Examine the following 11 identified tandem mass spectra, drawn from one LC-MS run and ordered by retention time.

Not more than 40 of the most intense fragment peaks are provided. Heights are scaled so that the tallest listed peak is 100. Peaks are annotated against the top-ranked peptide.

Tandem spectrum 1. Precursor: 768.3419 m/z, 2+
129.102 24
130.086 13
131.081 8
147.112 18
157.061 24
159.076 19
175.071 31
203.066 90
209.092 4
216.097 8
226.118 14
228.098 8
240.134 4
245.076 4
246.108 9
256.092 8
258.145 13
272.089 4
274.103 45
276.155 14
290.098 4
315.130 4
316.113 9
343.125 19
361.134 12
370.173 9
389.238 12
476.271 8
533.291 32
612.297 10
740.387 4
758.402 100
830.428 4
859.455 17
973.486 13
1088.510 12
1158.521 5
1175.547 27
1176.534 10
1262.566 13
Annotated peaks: 129.10 is y1-H2O; 130.09 is y1-NH3; 131.08 is AS-CO internal; 147.11 is y1; 159.08 is AS internal; 175.07 is a2; 203.07 is b2; 216.10 is NT internal; 226.12 is PQ internal; 246.11 is a3; 256.09 is b3-H2O; 258.15 is y2-H2O; 272.09 is SSD-H2O internal; 274.10 is b3; 276.16 is y2; 290.10 is SSD internal; 343.13 is b4-H2O; 361.13 is b4; 370.17 is PQGS internal; 389.24 is y3; 476.27 is y4; 533.29 is y5; 612.30 is PQGSLE internal; 740.39 is y7-H2O; 758.40 is y7; 859.46 is y8; 973.49 is y9; 1088.51 is y10; 1158.52 is y11-NH3; 1175.55 is y11
Putative peptide: SDASSDNTPQGSLEK 99%
Mods: none | Theoretical neutral mass: 1534.6747 Da | Error: -3.6 ppm | Precursor neutral mass: 1534.669 Da

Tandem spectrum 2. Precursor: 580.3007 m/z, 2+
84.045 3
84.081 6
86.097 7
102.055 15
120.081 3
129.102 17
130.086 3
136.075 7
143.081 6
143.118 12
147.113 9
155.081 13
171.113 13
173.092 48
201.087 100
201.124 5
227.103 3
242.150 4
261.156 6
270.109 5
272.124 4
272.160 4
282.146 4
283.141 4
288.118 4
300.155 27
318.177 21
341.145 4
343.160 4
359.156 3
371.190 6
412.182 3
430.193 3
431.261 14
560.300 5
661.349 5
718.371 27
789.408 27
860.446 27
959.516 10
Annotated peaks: 84.05 is E-H2O immonium; 84.08 is K-NH3 immonium; 86.10 is L/I immonium; 102.06 is E immonium; 129.10 is y1-H2O; 130.09 is y1-NH3; 143.08 is AA internal; 143.12 is VA-CO internal; 147.11 is y1; 171.11 is VA internal; 173.09 is a2; 201.09 is b2; 242.15 is VAA internal; 261.16 is y2; 270.11 is GTE-H2O internal; 272.16 is a3; 282.15 is b3-H2O; 288.12 is GTE internal; 300.16 is b3; 318.18 is y3; 359.16 is AGTE internal; 371.19 is b4; 431.26 is y4; 560.30 is y5; 661.35 is y6; 718.37 is y7; 789.41 is y8; 860.45 is y9; 959.52 is y10
Putative peptide: AEVAAGTEIGNK 99%
Mods: none | Theoretical neutral mass: 1158.5881 Da | Error: -1.1 ppm | Precursor neutral mass: 1158.587 Da

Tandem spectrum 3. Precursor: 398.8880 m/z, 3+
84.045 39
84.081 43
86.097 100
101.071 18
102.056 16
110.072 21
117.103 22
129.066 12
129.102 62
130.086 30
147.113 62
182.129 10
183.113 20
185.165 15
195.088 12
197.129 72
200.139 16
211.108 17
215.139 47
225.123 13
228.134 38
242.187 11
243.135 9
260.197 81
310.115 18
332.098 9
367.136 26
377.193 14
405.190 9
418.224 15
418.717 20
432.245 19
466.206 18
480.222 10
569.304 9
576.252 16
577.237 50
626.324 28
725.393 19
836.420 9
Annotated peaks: 84.05 is E-H2O immonium; 84.08 is K-NH3 immonium; 86.10 is L/I immonium; 101.07 is Q immonium; 102.06 is a1; 110.07 is H immonium; 129.10 is y1-H2O; 130.09 is y1-NH3; 147.11 is y1; 195.09 is GH internal; 200.14 is VQ-CO internal; 215.14 is a2; 225.12 is b2-H2O; 228.13 is VQ internal; 242.19 is y2-H2O; 243.14 is b2; 260.20 is y2; 310.12 is HGD internal; 367.14 is GHGD internal; 418.22 is y8-H2O 2+; 418.72 is y8-NH3 2+; 432.25 is y4; 569.30 is y5; 626.32 is y6; 725.39 is y7; 836.42 is y8-NH3
Putative peptide: ELVQVGHGDLK 99%
Mods: none | Theoretical neutral mass: 1193.6404 Da | Error: +1.4 ppm | Precursor neutral mass: 1193.642 Da

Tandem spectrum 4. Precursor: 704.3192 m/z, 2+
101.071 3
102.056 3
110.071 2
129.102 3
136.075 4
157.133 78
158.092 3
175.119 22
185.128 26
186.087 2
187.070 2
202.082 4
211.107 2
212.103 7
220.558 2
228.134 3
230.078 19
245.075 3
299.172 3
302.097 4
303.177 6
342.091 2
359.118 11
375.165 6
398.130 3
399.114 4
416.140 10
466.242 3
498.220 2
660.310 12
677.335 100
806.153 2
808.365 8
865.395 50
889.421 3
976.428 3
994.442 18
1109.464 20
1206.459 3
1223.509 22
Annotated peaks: 101.07 is Q immonium; 102.06 is E immonium; 136.08 is Y immonium; 157.13 is a2; 158.09 is y1-NH3; 175.12 is y1; 185.13 is b2; 187.07 is EG internal; 202.08 is ND-CO internal; 212.10 is PN internal; 228.13 is IN internal; 230.08 is ND internal; 245.08 is DE internal; 299.17 is b3; 302.10 is DEG internal; 303.18 is y2; 359.12 is NDE internal; 375.17 is PNY internal; 416.14 is NDEG internal; 466.24 is y3; 660.31 is y5-NH3; 677.34 is y5; 808.37 is y6; 865.40 is y7; 976.43 is y8-H2O; 994.44 is y8; 1109.46 is y9; 1223.51 is y10
Putative peptide: AINDEGMPNYQR 99%
Mods: none | Theoretical neutral mass: 1406.6249 Da | Error: -0.7 ppm | Precursor neutral mass: 1406.624 Da

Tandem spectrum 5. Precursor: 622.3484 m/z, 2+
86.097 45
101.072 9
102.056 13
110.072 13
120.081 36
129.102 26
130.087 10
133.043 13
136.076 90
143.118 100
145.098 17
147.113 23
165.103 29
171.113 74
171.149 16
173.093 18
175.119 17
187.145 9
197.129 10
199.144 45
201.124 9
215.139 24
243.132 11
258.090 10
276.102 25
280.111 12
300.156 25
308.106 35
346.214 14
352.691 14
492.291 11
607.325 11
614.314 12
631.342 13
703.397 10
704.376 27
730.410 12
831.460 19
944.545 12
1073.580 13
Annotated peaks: 86.10 is L/I immonium; 101.07 is Q immonium; 102.06 is E immonium; 129.10 is y1-H2O; 130.09 is y1-NH3; 143.12 is a2; 147.11 is y1; 171.11 is b2; 300.16 is b3; 614.31 is y5-NH3; 631.34 is y5; 730.41 is y6; 831.46 is y7; 944.55 is y8; 1073.58 is y9
Putative peptide: AVELTVQQVEK 99%
Mods: none | Theoretical neutral mass: 1242.6820 Da | Error: +0.2 ppm | Precursor neutral mass: 1242.682 Da

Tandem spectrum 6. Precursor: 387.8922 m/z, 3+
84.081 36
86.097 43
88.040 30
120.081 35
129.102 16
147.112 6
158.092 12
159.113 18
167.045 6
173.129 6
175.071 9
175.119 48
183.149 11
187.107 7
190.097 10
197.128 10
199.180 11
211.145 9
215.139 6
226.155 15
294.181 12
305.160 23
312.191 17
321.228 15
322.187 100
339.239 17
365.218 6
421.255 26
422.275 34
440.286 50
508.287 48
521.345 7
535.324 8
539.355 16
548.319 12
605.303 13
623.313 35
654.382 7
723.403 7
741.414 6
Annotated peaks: 84.08 is K-NH3 immonium; 86.10 is L/I immonium; 88.04 is D immonium; 120.08 is F immonium; 158.09 is y1-NH3; 159.11 is SV-CO internal; 175.12 is y1; 183.15 is PL-CO internal; 187.11 is SV internal; 197.13 is LT-H2O internal; 211.15 is PL internal; 215.14 is LT internal; 226.16 is b2; 294.18 is PLT-H2O internal; 305.16 is y2-NH3; 312.19 is PLT internal; 321.23 is b3-H2O; 322.19 is y2; 339.24 is b3; 421.26 is y3; 422.28 is b4-H2O; 440.29 is b4; 508.29 is y4; 521.35 is b5-H2O; 539.36 is b5; 605.30 is y5-H2O; 623.31 is y5; 654.38 is b6; 723.40 is b7-H2O; 741.41 is b7
Putative peptide: KPLTVDSVFR 99%
Mods: none | Theoretical neutral mass: 1160.6554 Da | Error: -0.5 ppm | Precursor neutral mass: 1160.655 Da

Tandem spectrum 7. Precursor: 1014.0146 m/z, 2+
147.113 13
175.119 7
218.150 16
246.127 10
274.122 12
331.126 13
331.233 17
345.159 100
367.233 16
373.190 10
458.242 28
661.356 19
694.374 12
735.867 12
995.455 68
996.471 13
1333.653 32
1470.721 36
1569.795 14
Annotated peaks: 147.11 is y1; 218.15 is y2; 246.13 is IC(+57.02)-CO internal; 274.12 is IC(+57.02) internal; 331.13 is TND internal; 331.23 is y3; 345.16 is b3; 373.19 is C(+57.02)IV internal; 458.24 is b4; 661.36 is y6; 694.37 is b6; 735.87 is y14 2+; 1333.65 is y13; 1470.72 is y14; 1569.80 is y15
Putative peptide: AIC(+57.02)IVHNETATGVTNDLAK 90%
Mods: carbamidomethylation on C3 | Theoretical neutral mass: 2026.0153 Da | Error: -0.3 ppm | Precursor neutral mass: 2026.015 Da

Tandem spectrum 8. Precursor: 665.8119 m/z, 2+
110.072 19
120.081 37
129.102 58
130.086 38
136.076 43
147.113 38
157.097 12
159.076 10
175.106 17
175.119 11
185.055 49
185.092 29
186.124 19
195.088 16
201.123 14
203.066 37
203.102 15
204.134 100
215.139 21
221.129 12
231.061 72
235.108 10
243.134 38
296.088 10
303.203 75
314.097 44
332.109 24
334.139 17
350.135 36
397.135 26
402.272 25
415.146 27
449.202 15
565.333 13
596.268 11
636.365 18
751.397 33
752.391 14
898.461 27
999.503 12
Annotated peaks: 120.08 is F immonium; 129.10 is y1-H2O; 130.09 is y1-NH3; 136.08 is Y immonium; 147.11 is y1; 157.10 is VG internal; 175.11 is TT-CO internal; 185.09 is TT-H2O internal; 186.12 is y2-H2O; 203.07 is a2; 203.10 is TT internal; 204.13 is y2; 231.06 is b2; 235.11 is AY internal; 303.20 is y3; 314.10 is b3-H2O; 332.11 is b3; 334.14 is FDA internal; 350.14 is DAY internal; 402.27 is y4; 415.15 is b4-H2O; 449.20 is DAYV internal; 565.33 is y5; 636.37 is y6; 751.40 is y7; 898.46 is y8; 999.50 is y9
Putative peptide: DDTTFDAYVVGK 99%
Mods: none | Theoretical neutral mass: 1329.6089 Da | Error: +0.3 ppm | Precursor neutral mass: 1329.609 Da

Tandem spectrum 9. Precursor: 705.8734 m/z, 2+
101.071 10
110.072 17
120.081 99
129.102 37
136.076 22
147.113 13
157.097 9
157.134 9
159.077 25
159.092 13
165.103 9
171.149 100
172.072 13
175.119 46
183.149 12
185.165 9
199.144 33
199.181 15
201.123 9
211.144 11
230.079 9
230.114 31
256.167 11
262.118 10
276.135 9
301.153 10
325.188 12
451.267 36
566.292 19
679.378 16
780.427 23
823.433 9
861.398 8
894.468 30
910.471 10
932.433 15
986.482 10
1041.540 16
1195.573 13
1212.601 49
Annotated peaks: 120.08 is F immonium; 129.10 is VG-CO internal; 136.08 is Y immonium; 157.10 is VG internal; 171.15 is a2; 172.07 is GN internal; 175.12 is y1; 199.14 is b2; 256.17 is b3; 262.12 is NF internal; 451.27 is y3; 566.29 is y4; 679.38 is y5; 780.43 is y6; 894.47 is y7; 1041.54 is y8; 1195.57 is y10-NH3; 1212.60 is y10
Putative peptide: VVGNFNTLDYLR 99%
Mods: none | Theoretical neutral mass: 1409.7303 Da | Error: +1.4 ppm | Precursor neutral mass: 1409.732 Da

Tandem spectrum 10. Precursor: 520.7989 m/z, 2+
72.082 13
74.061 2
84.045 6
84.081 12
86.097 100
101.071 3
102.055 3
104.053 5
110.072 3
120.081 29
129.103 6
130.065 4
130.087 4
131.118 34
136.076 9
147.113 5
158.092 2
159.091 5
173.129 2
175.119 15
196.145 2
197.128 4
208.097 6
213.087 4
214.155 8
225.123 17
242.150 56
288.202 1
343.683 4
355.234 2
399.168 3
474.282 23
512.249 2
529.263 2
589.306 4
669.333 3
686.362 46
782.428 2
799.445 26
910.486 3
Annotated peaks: 84.05 is Q-NH3 immonium; 86.10 is L/I immonium; 101.07 is Q immonium; 158.09 is y1-NH3; 159.09 is W immonium; 175.12 is y1; 213.09 is PD internal; 214.16 is a2; 225.12 is b2-NH3; 242.15 is b2; 288.20 is y2; 343.68 is y5 2+; 355.23 is b3; 399.17 is PDW internal; 474.28 is y3; 512.25 is LPDW internal; 589.31 is y4; 669.33 is y5-NH3; 686.36 is y5; 799.45 is y6; 910.49 is y7-NH3
Putative peptide: LQLPDWLR 99%
Mods: none | Theoretical neutral mass: 1039.5815 Da | Error: +1.7 ppm | Precursor neutral mass: 1039.583 Da

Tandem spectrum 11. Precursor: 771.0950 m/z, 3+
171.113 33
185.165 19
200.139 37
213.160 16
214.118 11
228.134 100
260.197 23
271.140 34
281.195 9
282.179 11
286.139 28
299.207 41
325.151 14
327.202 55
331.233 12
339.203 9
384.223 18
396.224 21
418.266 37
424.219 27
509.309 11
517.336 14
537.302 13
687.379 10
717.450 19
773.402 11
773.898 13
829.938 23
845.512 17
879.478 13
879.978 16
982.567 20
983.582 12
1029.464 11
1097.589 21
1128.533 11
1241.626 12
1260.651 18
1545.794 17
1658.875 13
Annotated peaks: 171.11 is b2; 185.17 is LV-CO internal; 200.14 is a3; 213.16 is LV internal; 214.12 is VN internal; 228.13 is b3; 260.20 is y2; 271.14 is GVN internal; 286.14 is LGD internal; 299.21 is a4; 327.20 is b4; 331.23 is y3; 384.22 is LGVN internal; 418.27 is y4; 424.22 is b5-NH3; 517.34 is y5; 537.30 is b6-NH3; 687.38 is y12 2+; 717.45 is y7; 773.40 is y14 2+; 773.90 is y14 2+ 13C; 829.94 is y15 2+; 845.51 is y8; 879.48 is y16 2+; 879.98 is y16 2+ 13C; 982.57 is y9; 1097.59 is y10; 1260.65 is y11; 1545.79 is y14; 1658.88 is y15
Putative peptide: GLGVNLVLGDLYDHQSLVSAIK 99%
Mods: none | Theoretical neutral mass: 2310.2583 Da | Error: +2.1 ppm | Precursor neutral mass: 2310.263 Da

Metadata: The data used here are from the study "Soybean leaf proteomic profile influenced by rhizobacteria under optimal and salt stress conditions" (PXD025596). The sample material stems from Glycine max. Leaf protein extracted with a plant total protein kit after methanol/acetone washes, tryptic digestion, shotgun LC-MS/MS on Orbitrap, Mascot search against soybean RefSeq. The sample: material: leaf; setting: growth chamber, vermiculite; time: 28 days after planting. Peptides were generated by digestion with trypsin. Data were collected on Q Exactive HF.